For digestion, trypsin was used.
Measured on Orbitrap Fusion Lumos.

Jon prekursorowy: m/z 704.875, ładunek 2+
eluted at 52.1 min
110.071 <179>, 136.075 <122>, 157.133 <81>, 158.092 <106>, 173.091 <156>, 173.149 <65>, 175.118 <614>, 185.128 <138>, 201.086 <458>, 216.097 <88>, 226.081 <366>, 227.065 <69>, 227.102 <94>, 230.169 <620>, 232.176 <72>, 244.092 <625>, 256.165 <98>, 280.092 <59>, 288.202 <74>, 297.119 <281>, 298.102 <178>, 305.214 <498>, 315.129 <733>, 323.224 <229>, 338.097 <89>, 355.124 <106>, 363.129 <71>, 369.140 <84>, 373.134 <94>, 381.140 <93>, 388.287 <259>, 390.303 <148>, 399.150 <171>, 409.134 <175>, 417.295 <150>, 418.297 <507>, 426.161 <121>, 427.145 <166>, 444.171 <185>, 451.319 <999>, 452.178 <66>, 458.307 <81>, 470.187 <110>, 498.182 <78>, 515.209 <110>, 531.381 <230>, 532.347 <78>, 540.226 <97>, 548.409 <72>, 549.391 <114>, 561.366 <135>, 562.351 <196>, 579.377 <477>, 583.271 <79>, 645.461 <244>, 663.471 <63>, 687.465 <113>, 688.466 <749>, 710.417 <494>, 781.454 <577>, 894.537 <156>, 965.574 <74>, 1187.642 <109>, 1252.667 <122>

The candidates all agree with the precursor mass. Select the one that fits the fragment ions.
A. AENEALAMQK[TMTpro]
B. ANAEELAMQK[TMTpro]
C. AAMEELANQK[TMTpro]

Answer: A
Matches (b and y ions) = 10 for A, 6 for B and 2 for C.

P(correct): 0.99
Ions assigned:
- a2, 173.091
- b2, 201.086
- int. ALA, 256.165
- b3-H2O, 297.119
- b3-NH3, 298.102
- cleaved tag, 305.214
- b3, 315.129
- int. ENE-H2O, 355.124
- int. ENE, 373.134
- b4-H2O, 426.161
- b4-NH3, 427.145
- b4, 444.171
- y1, 451.319
- b5-NH3, 498.182
- b5, 515.209
- y2-H2O, 561.366
- y2-NH3, 562.351
- y2, 579.377
- y3, 710.417
- y4, 781.454
- y5, 894.537
- y6, 965.574